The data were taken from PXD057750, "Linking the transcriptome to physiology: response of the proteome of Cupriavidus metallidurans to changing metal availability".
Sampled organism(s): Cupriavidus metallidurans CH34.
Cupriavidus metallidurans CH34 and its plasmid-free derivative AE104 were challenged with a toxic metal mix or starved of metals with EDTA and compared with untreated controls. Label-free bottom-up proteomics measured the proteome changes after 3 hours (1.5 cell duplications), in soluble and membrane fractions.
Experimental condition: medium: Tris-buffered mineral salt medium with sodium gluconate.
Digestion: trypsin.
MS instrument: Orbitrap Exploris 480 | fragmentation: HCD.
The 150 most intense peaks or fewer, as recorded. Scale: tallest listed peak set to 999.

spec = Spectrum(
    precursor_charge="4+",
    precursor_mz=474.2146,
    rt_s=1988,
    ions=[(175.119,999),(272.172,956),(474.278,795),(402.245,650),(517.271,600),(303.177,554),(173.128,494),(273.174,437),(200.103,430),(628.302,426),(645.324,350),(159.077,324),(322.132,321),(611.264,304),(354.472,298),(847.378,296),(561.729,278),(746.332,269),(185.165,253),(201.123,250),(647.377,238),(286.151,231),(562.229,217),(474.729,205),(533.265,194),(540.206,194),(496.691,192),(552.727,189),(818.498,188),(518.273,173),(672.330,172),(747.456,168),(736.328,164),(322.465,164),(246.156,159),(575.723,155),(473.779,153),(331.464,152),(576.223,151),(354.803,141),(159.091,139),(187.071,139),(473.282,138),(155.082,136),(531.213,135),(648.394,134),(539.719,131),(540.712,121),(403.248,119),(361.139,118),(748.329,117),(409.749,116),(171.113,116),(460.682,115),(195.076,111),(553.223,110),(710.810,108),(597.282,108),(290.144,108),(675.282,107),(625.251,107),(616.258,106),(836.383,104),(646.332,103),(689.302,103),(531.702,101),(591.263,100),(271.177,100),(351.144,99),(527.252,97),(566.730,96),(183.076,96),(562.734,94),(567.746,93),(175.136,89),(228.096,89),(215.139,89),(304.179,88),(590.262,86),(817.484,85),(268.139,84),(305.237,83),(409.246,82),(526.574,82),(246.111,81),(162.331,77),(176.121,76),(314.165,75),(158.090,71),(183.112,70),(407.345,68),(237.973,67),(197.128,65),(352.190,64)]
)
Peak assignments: 175.12 y1 | 402.25 y3 | 517.27 y4 | 303.18 y2 | 628.30 y5-NH3 | 645.32 y5 | 286.15 y2-NH3 | 540.21 b11++ | 496.69 b10++ | 518.27 y4 isotope | 575.72 b12++ | 576.22 b12++ isotope | 540.71 b11++ isotope | 403.25 y3 isotope | 625.25 b13++ | 616.26 b13-H2O++ | 646.33 y5 isotope | 228.10 b3-H2O | 304.18 y2 isotope | 526.57 y14+++ | 246.11 b3 | 176.12 y1 isotope | 314.17 y5-H2O++ | 158.09 y1-NH3
Plausible peptides:
  SGTADNIGTHSAVQDVQR, carrying a calcium ion in place of two protons (+37.947 Da) at an undetermined site (0.90)
Protein match: Orotate phosphoribosyltransferase (pyrE, Q1LS40)
Organism: Cupriavidus metallidurans
Neutral mass: 1892.829 Da